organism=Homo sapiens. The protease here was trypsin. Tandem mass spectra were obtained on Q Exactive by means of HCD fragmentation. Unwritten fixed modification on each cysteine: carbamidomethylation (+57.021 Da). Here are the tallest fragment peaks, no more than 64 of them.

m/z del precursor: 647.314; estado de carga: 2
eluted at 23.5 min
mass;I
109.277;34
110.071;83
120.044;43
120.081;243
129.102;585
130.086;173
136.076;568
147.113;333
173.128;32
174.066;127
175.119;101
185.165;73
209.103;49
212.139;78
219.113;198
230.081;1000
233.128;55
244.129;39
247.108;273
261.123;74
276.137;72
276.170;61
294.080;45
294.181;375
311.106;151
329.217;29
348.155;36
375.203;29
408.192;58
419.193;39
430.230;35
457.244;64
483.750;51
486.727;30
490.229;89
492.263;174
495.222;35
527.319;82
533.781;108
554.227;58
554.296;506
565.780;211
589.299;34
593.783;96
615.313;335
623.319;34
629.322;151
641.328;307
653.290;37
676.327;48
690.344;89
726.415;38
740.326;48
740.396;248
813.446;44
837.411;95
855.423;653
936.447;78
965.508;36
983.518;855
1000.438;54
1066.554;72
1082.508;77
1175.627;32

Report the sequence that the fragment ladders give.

With a charge of 2+, the precursor at m/z 647.314 amounts to 1292.613 Da as a neutral molecule.

y series, read from the C-terminus, beginning at water plus a proton (19.018):
y1 147.113: +128.095 = K
y2 294.181: +147.068 = F
y3 457.244: +163.063 = Y
y4 554.296: +97.052 = P
y5 641.328: +87.032 = S
y6 740.396: +99.068 = V
y7 855.423: +115.027 = D
y8 983.518: +128.095 = K
The last y ion falls 310.10 short of MH+, which corresponds to a gap, perhaps M(+15.99) + Y

b series (read from the N-terminus; start 1.007, a proton):
b2 311.106: +310.099 = a gap, perhaps M(+15.99) + Y
b4 554.227: +243.121 = a gap, perhaps D + K, or R + S
b5 653.290: +99.063 = V
b6 740.326: +87.036 = S
b8 1000.438: +260.112 = a gap, perhaps L/I + M(+15.99), or P + Y
The whole peptide (MH+ - H2O) lies 275.17 above the last b ion, matching a gap, perhaps F + K

These steps get as far as <gap 310.099>KDVSPYFK, leaving the gaps open.

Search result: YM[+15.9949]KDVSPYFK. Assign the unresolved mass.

Gap 310.099 -> YM[+15.9949] (310.099)
Total: 1292.611 Da calculated, 1292.613 Da from the precursor.

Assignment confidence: 99%
Peak identities: 120.081 (immonium F), 129.102 (y(1)-H2O+), 130.086 (y(1)-NH3+), 136.076 (immonium Y), 147.113 (y(1)+), 233.128 (internal PY-CO), 244.129 (internal KD), 247.108 (b(2)-CH4SO+), 261.123 (internal PY), 276.137 (internal M[+15.9949]K), 276.170 (y(2)-H2O+), 294.181 (y(2)+), 311.106 (b(2)+), 348.155 (internal SPY), 375.203 (b(3)-CH4SO+), 408.192 (internal PYF), 419.193 (b(7)++), 430.230 (internal KDVS), 457.244 (y(3)+), 483.750 (y(8)-NH3++), 490.229 (b(4)-CH4SO+), 492.263 (y(8)++), 495.222 (internal SPYF), 533.781 (y(9)-CH4SO++), 554.227 (b(4)+), 554.296 (y(4)+), 565.780 (y(9)++), 589.299 (b(5)-CH4SO+), 615.313 (p-CH4SO++), 623.319 (y(5)-H2O+), 641.328 (y(5)+), 653.290 (b(5)+), 676.327 (b(6)-CH4SO+), 740.326 (b(6)+), 740.396 (y(6)+), 837.411 (y(7)-H2O+), 855.423 (y(7)+), 936.447 (b(8)-CH4SO+), 965.508 (y(8)-H2O+), 983.518 (y(8)+), 1000.438 (b(8)+), 1066.554 (y(9)-CH4SO+)